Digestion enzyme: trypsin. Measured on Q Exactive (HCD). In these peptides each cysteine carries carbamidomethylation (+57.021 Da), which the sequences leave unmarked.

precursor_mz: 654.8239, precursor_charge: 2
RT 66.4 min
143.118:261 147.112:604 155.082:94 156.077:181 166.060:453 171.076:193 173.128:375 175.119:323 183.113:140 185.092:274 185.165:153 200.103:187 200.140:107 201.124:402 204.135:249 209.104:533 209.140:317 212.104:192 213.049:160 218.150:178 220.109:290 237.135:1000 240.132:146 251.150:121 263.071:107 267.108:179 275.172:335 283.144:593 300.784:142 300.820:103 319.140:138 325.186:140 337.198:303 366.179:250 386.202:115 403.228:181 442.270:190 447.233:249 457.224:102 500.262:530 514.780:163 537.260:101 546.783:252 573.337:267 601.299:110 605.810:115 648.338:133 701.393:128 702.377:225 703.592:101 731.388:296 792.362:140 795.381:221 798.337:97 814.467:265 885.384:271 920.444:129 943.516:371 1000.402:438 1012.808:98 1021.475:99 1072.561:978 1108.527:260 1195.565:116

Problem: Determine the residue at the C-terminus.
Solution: Residue: lysine (K).

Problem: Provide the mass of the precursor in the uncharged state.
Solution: 1307.633 Da [(m/z − 1.00728) × 2].

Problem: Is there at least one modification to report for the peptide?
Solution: Yes, the following: dioxidation on W5.

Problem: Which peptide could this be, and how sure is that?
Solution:
1. LSSTW[+31.9898]EGIQAGK	90%

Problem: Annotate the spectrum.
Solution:
mz,ion
147.112,y1
173.128,a2
183.113,b2-H2O
201.124,b2
204.135,y2
275.172,y3
386.202,y4-NH3
403.228,y4
573.337,y6
702.377,y7
920.444,y8
1021.475,y9
1108.527,y10
1195.565,y11

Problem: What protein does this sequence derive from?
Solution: Transaldolase (Taldo1, Q9EQS0), residues 143 to 154.

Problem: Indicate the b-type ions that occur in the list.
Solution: b2.